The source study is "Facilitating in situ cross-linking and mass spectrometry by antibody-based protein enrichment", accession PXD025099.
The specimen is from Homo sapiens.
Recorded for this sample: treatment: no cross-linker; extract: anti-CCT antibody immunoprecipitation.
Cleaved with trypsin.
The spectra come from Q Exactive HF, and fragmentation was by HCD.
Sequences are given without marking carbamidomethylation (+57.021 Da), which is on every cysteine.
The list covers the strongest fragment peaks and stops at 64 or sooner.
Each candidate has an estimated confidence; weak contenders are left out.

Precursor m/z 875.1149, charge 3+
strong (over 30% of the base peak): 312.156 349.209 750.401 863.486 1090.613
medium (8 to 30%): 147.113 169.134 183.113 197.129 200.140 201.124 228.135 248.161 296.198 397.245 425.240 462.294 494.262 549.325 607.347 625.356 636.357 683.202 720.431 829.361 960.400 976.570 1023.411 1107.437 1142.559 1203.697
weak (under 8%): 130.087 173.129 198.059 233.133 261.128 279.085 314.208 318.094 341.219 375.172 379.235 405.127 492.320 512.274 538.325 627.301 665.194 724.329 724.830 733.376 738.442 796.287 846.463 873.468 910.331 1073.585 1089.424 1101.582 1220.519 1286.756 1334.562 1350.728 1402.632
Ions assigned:
147.11 y1 +K
248.16 y2 +T
349.21 y3 +T
462.29 y4 +I
549.33 y5 +S
636.36 y6 +S
750.40 y7 +N
863.49 y8 +I
976.57 y9 +I
1090.61 y10 +N
1203.70 y11 +L
1350.73 y12 +M[+15.9949]
201.12 b2 +IS
314.21 b3 +I
625.36 b6 +PVD
738.44 b7 +I
1142.56 b11
130.09 y1-NH3
733.38 y7-NH3
846.46 y8-NH3
1073.59 y10-NH3
183.11 b2-H2O
296.20 b3-H2O
492.32 b5-H2O
607.35 b6-H2O
720.43 b7-H2O
1402.63 b13-H2O
173.13 a2
169.13 internal PV-CO
197.13 internal PV
200.14 internal LN-CO
228.14 internal LN
233.13 internal M[+15.9949]L-CO
261.13 internal M[+15.9949]L
279.09 internal MM[+15.9949]
312.16 internal PVD
318.09 internal DSD
341.22 internal LNI
375.17 internal M[+15.9949]LN
397.25 internal SIPV
405.13 internal SDSD
425.24 internal IPVD
512.27 internal PVDIS
627.30 internal PVDISD
Peptide: ISIPVDISDSDMM[+15.9949]LNIINSSITTK (probable); alternatively ISIPVDISDSDM[+15.9949]MLNIINSSITTK (unlikely)
Mods: oxidation on M13; Formula: C111H191N27O41S2; Error: +3.7 ppm; Source protein: T-complex protein 1 subunit gamma (CCT3, P49368); Protein's organism: Homo sapiens; Observed mass: 2622.323 Da